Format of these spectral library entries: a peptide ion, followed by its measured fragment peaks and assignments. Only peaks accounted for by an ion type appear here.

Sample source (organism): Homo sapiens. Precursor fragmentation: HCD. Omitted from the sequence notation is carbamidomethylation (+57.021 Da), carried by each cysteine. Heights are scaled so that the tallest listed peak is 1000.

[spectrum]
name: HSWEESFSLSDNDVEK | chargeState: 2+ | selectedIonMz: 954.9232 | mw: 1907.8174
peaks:
110.072 = 679 [imm. H]
129.103 = 127 [y1-H2O]
130.087 = 120 [y1-NH3]
147.114 = 177 [y1]
197.105 = 135 [a2]
207.088 = 61 [b2-H2O]
225.100 = 1000 [b2]
258.146 = 243 [y2-H2O]
276.157 = 240 [y2]
375.227 = 167 [y3]
393.165 = 68 [b3-H2O]
411.176 = 184 [b3]
432.138 = 110 [internal SDND]
490.249 = 80 [y4]
522.208 = 71 [b4-H2O]
540.223 = 180 [b4]
604.298 = 324 [y5]
651.253 = 74 [b5-H2O]
669.268 = 197 [b5]
719.331 = 109 [y6]
738.285 = 85 [b6-H2O]
756.296 = 114 [b6]
806.356 = 291 [y7]
885.356 = 122 [b7-H2O]
903.371 = 111 [b7]
919.444 = 107 [y8]
945.919 = 354 [precursor-H2O^2]
946.418 = 493 [precursor-NH3^2]
972.396 = 102 [b8-H2O]
990.411 = 104 [b8]
1006.479 = 266 [y9]
1085.485 = 133 [b9-H2O]
1103.485 = 107 [b9]
1153.544 = 140 [y10]
1240.582 = 257 [y11]
1305.536 = 68 [b11]
1306.532 = 70 [b11 13C]
1369.618 = 139 [y12]
1370.620 = 161 [y12 13C]
1498.669 = 119 [y13]
1499.667 = 132 [y13 13C]
1534.620 = 79 [b13]
1684.751 = 249 [y14]
1685.743 = 289 [y14 13C]
1771.790 = 103 [y15]
Estimated probability: 0.99